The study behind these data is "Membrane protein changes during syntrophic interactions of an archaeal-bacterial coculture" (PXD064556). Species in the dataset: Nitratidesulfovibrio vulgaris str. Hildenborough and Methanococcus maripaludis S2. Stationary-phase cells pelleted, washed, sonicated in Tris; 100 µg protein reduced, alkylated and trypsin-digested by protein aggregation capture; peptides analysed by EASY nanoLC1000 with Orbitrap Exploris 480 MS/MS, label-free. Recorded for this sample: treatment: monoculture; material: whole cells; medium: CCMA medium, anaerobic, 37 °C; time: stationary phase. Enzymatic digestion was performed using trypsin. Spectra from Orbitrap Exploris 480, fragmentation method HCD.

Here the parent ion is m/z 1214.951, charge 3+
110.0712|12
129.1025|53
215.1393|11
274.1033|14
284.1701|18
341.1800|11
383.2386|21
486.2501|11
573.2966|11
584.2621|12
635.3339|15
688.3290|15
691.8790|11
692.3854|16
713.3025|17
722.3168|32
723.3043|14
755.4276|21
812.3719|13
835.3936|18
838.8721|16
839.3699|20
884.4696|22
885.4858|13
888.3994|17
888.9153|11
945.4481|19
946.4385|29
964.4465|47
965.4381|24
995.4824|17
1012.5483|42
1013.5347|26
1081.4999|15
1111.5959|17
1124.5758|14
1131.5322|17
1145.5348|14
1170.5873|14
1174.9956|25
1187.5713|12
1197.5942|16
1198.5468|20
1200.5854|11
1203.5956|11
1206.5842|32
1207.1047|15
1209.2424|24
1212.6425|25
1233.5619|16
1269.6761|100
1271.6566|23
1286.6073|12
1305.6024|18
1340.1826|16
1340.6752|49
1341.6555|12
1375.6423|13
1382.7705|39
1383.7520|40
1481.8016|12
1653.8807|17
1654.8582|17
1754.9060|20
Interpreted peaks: 284.17 y2+, 383.24 y3+, 755.43 y7+, 884.47 y8+, 1012.55 y9+, 1111.60 y10+, 1212.64 y11+, 1269.68 y12+, 635.33 y12++, 1382.77 y13+, 691.88 y13++, 1481.80 y14+, 1653.88 y16+, 1754.91 y17+, 1340.18 y27++, 573.30 b4+, 688.33 b5+, 835.39 b6+, 964.45 b7+, 1233.56 b10+, 1375.64 b12+, 838.87 b15++, 888.40 b16++, 995.48 b18++, 1081.50 b20++, 1187.57 b22++, 129.10 y1-H2O+, 946.44 b7-H2O+, 1145.53 b9-NH3+, 1286.61 b11-H2O+, 1207.10 b23-H2O++, 215.14 a2+, 1209.24 parent-NH3+++, 274.10 TGD internal, 341.18 PTAA internal, 110.07 immonium H, 692.39 y13++ iso1, 839.37 b15++ iso1, 1340.68 y27++ iso1
Suggested sequence: EIKW(+15.99)DFEPTAAAGDEVITGDVIGTVQETASIVHK [70%]; alternatively other [30%]
Precursor neutral mass: 3641.831 Da